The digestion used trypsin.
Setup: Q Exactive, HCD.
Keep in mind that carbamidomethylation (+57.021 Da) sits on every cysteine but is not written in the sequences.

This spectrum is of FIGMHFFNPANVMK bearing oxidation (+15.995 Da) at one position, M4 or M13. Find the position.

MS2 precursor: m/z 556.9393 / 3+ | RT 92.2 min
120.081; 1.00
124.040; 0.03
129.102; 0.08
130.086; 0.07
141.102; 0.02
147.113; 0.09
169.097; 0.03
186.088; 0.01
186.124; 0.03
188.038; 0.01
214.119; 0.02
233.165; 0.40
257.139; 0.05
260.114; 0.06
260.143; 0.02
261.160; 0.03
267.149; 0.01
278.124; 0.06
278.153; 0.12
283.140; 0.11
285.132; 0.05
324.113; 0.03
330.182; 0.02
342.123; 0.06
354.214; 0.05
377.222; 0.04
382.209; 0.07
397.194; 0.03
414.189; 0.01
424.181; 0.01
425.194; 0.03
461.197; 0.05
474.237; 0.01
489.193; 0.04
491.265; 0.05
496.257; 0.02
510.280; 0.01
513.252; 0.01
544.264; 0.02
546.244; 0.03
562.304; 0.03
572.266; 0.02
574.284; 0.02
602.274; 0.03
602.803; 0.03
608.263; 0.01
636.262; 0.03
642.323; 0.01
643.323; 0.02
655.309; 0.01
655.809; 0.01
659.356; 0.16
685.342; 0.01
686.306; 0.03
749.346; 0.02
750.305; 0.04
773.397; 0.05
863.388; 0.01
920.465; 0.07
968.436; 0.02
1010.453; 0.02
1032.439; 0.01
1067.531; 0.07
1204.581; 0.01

The modification sits at M4, so the peptide is FIGM(+15.99)HFFNPANVMK. The ion evidence from y(2) at 278.153, y(6) at 659.356 and y(9) at 1067.531 matches a modified M4 and not a modification on M13.

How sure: firm
Ion assignments:
147.11 → y(1)
278.15 → y(2)
377.22 → y(3)
491.27 → y(4)
562.30 → y(5)
659.36 → y(6)
330.18 → y(6)(2+)
773.40 → y(7)
920.47 → y(8)
1067.53 → y(9)
1204.58 → y(10)
602.80 → y(10)(2+)
261.16 → b(2)
602.27 → b(5)
749.35 → b(6)
1010.45 → b(8)
129.10 → y(1)-18
130.09 → y(1)-17
260.14 → y(2)-18
474.24 → y(4)-17
642.32 → y(6)-17
685.34 → b(6)-64
233.17 → a(2)
574.28 → a(5)
141.10 → internal-PA-28
169.10 → internal-PA
186.09 → internal-AN
186.12 → internal-NV-28
214.12 → internal-NV
257.14 → internal-HF-28
283.14 → internal-NPA
285.13 → internal-HF
342.12 → internal-GM(+15.99)H
382.21 → internal-PANV
489.19 → internal-GM(+15.99)HF
513.25 → internal-PANVM
546.24 → internal-HFFN
120.08 → immonium F